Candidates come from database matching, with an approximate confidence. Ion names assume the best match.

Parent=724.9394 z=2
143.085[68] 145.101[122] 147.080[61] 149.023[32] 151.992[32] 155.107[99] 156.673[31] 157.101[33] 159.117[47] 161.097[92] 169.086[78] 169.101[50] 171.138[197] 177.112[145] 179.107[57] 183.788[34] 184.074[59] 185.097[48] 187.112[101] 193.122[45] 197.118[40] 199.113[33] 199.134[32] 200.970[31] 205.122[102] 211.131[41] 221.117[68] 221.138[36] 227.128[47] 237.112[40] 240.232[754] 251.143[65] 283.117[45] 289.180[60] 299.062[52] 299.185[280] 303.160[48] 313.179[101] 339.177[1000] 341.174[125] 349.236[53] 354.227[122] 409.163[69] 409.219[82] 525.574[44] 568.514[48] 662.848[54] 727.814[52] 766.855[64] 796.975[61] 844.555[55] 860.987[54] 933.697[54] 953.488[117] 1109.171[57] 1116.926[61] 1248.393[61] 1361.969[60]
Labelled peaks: b3 = 339.177
Suggested sequence: [Gln->pyro-Glu]-QARSLQAVPRLVK
Probability correct: 0.60
Measured neutral mass: 1447.864 Da

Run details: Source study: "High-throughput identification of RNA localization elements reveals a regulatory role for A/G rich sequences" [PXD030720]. Origin (species): Mus musculus. Conditions of this sample: material: RNA pull-down eluate from differentiated neuronal cell lysate; extract: desthiobiotinylated RNA affinity purification. Digestion enzyme: trypsin. The mass spectrometer was Q Exactive HF. Note that fragments of known charge are reported as if singly charged.